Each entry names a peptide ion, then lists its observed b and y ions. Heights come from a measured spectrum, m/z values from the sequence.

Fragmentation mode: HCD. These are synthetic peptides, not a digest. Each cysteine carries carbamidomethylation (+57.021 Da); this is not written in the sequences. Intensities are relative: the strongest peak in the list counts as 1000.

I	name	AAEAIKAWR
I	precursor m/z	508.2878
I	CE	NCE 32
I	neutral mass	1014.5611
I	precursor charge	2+
mass  Relative intensity  assignment
143.081  570  b2
175.119  200  y1
272.124  530  b3
280.669  90  y4++
337.211  80  y5++
343.161  470  b4
361.198  140  y2
372.729  290  y6++
432.235  530  y3
437.251  420  y7++
472.769  470  y8++
560.330  1000  y4
584.340  10  b6
655.377  30  b7
673.414  590  y5
744.452  580  y6
841.457  10  b8
873.494  400  y7
944.531  40  y8

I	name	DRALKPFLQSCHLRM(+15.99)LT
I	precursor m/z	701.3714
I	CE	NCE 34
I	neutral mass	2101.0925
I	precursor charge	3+
mass  Relative intensity  assignment
120.066  250  y1
233.150  31  y2
272.135  156  b2
341.206  234  b6++
343.172  94  b3
393.718  109  y6++
414.740  359  b7++
456.257  531  b4
471.282  250  b8++
473.733  31  y7++
517.250  47  y8++
535.311  203  b9++
536.286  156  y4
578.827  78  b10++
584.352  1000  b5
637.821  31  y10++
649.370  172  y5
658.843  62  b11++
727.372  234  b12++
759.881  78  y12++
783.914  125  b13++
786.429  156  y6
828.473  172  b7
861.965  94  b14++
941.557  94  b8
946.460  78  y7
1033.492  188  y8
1069.615  78  b9
1161.550  94  y9

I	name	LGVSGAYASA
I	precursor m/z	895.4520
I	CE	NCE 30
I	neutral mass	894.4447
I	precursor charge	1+
mass  Relative intensity  assignment
171.113  100  b2
177.087  320  y2
248.124  170  y3
270.181  260  b3
357.213  200  b4
411.187  210  y4
414.235  240  b5
485.272  1000  b6
626.278  100  y7
648.335  450  b7
719.372  380  b8
806.404  80  b9

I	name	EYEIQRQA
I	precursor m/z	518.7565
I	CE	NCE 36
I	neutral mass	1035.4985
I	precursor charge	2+
mass  Relative intensity  assignment
218.114  50  y2
293.113  150  b2
308.182  10  y5++
374.215  360  y3
422.156  50  b3
502.273  1000  y4
615.357  850  y5
744.400  850  y6
819.400  20  b6
907.463  60  y7

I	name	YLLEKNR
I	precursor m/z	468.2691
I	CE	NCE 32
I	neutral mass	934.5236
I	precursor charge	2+
mass  Relative intensity  assignment
175.119  50  y1
273.653  10  y4++
277.155  220  b2
289.162  50  y2
330.195  180  y5++
386.737  190  y6++
390.239  20  b3
417.257  220  y3
546.299  420  y4
659.383  1000  y5
772.468  160  y6

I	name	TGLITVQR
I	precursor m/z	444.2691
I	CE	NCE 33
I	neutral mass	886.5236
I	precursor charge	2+
mass  Relative intensity  assignment
159.076  200  b2
175.119  180  y1
272.160  260  b3
303.178  70  y2
402.246  150  y3
503.294  1000  y4
616.378  830  y5
729.462  150  y6
786.483  160  y7

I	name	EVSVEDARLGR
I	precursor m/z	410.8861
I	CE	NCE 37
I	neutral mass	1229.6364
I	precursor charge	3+
mass  Relative intensity  assignment
175.119  90  y1
229.118  30  b2
232.140  70  y2
251.166  20  y4++
286.685  1000  y5++
344.198  130  y6++
345.224  140  y3
408.720  260  y7++
458.254  130  y8++
501.770  360  y9++
551.304  10  y10++
572.363  10  y5
816.432  10  y7

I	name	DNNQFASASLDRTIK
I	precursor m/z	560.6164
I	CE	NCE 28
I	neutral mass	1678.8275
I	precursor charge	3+
mass  Relative intensity  assignment
147.113  110  y1
230.077  320  b2
259.176  30  y4++
260.197  40  y2
344.120  110  b3
361.245  10  y3
373.232  20  y6++
416.748  80  y7++
452.267  120  y8++
472.179  60  b4
495.783  430  y9++
517.346  70  y4
531.301  1000  y10++
604.835  980  y11++
619.247  20  b5
632.373  50  y5
668.865  340  y12++
725.886  580  y13++
745.457  40  y6
832.489  70  y7
903.526  40  y8
990.558  70  y9
1061.595  40  y10
1208.663  20  y11

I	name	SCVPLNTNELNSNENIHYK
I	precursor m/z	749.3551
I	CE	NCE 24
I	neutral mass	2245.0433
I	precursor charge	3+
mass  Relative intensity  assignment
248.070  370  b2
310.176  20  y2
347.138  160  b3
447.235  40  y3
674.362  10  y5
788.374  10  y13++
845.395  50  y14++
901.937  20  y15++
950.463  1000  y16++
999.998  180  y17++
1004.480  20  y8
1118.522  30  y9
1231.607  10  y10

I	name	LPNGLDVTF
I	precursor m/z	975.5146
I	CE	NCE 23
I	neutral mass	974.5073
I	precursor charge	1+
mass  Relative intensity  assignment
211.144  20  b2
325.187  50  b3
382.208  110  b4
495.293  210  b5
610.320  370  b6
651.335  20  y6
709.388  1000  b7
765.378  80  y7
810.436  530  b8
862.430  190  y8

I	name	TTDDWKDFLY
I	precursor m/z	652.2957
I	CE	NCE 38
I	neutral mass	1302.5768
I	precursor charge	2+
mass  Relative intensity  assignment
182.081  1000  y1
203.103  520  b2
295.165  160  y2
318.130  70  b3
374.169  20  b6++
431.682  20  b7++
433.157  290  b4
619.236  120  b5
685.356  150  y5
747.331  30  b6
862.358  360  b7
871.435  50  y6
986.462  20  y7
1009.426  200  b8
1101.489  30  y8
1122.510  20  b9

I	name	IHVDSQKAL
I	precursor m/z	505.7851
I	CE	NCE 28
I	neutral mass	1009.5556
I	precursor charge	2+
mass  Relative intensity  assignment
132.102  60  y1
203.139  180  y2
251.150  960  b2
331.234  130  y3
350.219  280  b3
404.719  90  b7++
440.238  530  b8++
449.243  1000  y8++
459.293  20  y4
465.246  110  b4
546.325  110  y5
552.278  60  b5
661.352  250  y6
680.336  260  b6
760.420  830  y7
808.431  160  b7
879.468  30  b8
897.479  60  y8